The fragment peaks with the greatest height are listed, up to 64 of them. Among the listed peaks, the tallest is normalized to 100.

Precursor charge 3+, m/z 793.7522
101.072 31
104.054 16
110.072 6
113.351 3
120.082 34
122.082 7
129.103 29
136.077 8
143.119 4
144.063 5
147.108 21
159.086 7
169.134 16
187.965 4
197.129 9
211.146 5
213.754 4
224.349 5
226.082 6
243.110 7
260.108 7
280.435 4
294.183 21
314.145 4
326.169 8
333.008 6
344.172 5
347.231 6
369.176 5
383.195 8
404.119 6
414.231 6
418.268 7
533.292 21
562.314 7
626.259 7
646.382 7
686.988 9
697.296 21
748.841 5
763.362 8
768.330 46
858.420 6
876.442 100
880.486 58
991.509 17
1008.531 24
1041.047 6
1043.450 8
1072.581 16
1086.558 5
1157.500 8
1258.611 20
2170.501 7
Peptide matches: {"KLDNEYLPVEGLQSFIDASIK": 0.99}
Modified residues: none
Intensity explained: 60%
Neutral mass: 2378.235 Da
Stretches of unproven order: K1-Y6, P8-V9, E10-G11, S14-F15, S19-K21
What each peak is: 347.231 (y3) | 418.268 (y4) | 533.292 (y5) | 646.382 (y6) | 880.486 (y8) | 1008.531 (y9) | 763.362 (b6) | 876.442 (b7) | 1072.581 (b9) | 1258.611 (b11) | 129.103 (y1-H2O) | 991.509 (y9-NH3) | 858.420 (b7-H2O) | 169.134 (int. PV-CO) | 197.129 (int. PV) | 211.146 (int. LP) | 326.169 (int. PVE) | 383.195 (int. PVEG) | 101.072 (imm(Q)) | 120.082 (imm(F)) | 136.077 (imm(Y))

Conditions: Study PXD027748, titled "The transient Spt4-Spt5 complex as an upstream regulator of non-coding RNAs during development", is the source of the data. Organism(s): Paramecium tetraurelia. The study examines the role of the Spt4-Spt5 elongation complex in germline non-coding transcription during meiosis in Paramecium tetraurelia. Cells expressing 3xFLAG-tagged Spt4mB or Spt5m, and control cells, were harvested at the start of the sexual cycle, and anti-FLAG pull-downs were analysed by mass spectrometry to identify interacting proteins. Anti-FLAG M2 agarose immunoprecipitation from whole-cell lysates, glycine or 3xFLAG peptide elution; TCEP reduction, MMTS blocking, trypsin digestion; nanoACQUITY RP-18 nano-LC, 160 min ACN gradient, Q Exactive data-dependent MS/MS. Recorded for this sample: material: whole-cell extract; time: beginning of sexual cycle (meiosis); medium: WGP medium, then starved; extract: anti-FLAG immunoprecipitate. The protease here was trypsin. Spectra from Q Exactive.